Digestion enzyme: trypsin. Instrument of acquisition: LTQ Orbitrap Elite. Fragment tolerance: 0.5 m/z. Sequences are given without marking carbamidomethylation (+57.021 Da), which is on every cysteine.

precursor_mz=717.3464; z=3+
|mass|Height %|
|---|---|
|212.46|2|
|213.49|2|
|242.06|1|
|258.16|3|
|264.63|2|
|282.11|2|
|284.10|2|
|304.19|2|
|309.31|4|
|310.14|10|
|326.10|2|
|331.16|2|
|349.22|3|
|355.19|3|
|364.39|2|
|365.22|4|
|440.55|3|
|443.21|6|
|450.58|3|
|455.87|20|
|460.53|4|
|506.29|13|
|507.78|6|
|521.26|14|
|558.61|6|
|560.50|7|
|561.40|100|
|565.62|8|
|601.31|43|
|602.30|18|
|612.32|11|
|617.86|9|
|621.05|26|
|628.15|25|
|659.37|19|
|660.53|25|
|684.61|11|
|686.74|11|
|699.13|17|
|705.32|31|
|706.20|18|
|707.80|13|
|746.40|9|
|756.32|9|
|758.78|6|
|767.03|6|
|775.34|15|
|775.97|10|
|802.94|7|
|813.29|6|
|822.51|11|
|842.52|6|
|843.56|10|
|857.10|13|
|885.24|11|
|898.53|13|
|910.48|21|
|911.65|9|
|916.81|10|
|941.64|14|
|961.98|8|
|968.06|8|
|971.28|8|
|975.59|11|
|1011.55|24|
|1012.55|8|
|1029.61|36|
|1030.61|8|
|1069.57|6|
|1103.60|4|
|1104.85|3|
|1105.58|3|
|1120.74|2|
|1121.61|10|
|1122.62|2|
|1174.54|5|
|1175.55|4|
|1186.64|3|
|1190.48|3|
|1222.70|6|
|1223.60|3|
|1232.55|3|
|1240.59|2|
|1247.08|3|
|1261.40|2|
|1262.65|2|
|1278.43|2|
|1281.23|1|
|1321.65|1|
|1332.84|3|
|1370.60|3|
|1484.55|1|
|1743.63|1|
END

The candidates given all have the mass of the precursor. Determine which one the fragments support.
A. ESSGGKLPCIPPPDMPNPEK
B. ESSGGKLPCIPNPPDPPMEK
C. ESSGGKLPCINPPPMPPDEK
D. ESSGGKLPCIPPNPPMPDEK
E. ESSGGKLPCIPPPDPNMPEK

B, that is, ESSGGKLPCIPNPPDPPMEK.

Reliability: firm, 99%
Identified fragments:
mz,ion
258.16,y2-H2O
304.19,b3
455.87,y8++
506.29,b10-H2O++
561.40,y10++
601.31,y5
602.30,y5 isotope
617.86,y11++
621.05,b12++
659.37,b7
660.53,b13-H2O++
746.40,y13++
756.32,b8
775.34,b15++
802.94,y14++
813.29,y7
898.53,b9-H2O
910.48,y8
911.65,y8 isotope
1029.61,b10
1030.61,b10 isotope
1103.60,y10-H2O
1121.61,y10
1122.62,y10 isotope
1222.70,b12-H2O
1240.59,b12